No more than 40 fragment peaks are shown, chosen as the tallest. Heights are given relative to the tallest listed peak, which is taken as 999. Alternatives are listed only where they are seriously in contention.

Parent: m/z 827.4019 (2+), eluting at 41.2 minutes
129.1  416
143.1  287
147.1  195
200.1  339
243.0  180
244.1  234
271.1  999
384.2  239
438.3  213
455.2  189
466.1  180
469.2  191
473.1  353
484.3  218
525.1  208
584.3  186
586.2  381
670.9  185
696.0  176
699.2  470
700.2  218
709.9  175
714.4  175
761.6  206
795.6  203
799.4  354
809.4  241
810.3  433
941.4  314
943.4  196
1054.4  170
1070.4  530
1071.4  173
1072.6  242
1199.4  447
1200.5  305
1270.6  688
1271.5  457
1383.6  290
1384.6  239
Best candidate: AAQIAEEIESSSQYK (confidence 99%)
Modifications: none; Monoisotopic mass: 1652.7893 Da; Precursor mass error: -0.1 ppm; Intensity explained: 63%; Bond coverage: 9 of 14; Neutral mass: 1652.789 Da; Residues the ladder does not order: I8-E9, S12-Y14
Annotated peaks: 271.1 is b(3) | 1270.6 is y(11) | 1070.4 is y(9) | 699.2 is y(6) | 1271.5 is y(11) iso1 | 1199.4 is y(10) | 129.1 is y(1)-H2O | 941.4 is y(8) | 1200.5 is y(10) iso1 | 1383.6 is y(12) | 143.1 is b(2) | 809.4 is b(8)-NH3 | 384.2 is b(4) | 1384.6 is y(12) iso1 | 700.2 is y(6) iso1 | 438.3 is y(3) or b(5)-NH3 | 525.1 is y(4) | 147.1 is y(1) | 455.2 is b(5) | 584.3 is b(6) | 243.0 is a(3) | 1071.4 is y(9) iso1

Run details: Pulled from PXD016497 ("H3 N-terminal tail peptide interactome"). The sample material stems from Xenopus laevis. Conditions of this sample: material: egg extract; extract: biotinylated H3.3 N-terminal tail peptide pull-down, streptavidin beads. Digested with trypsin. The measurements used Orbitrap Fusion as the mass spectrometer and HCD for fragmentation. MS2 resolution: low (0.5 m/z tolerance).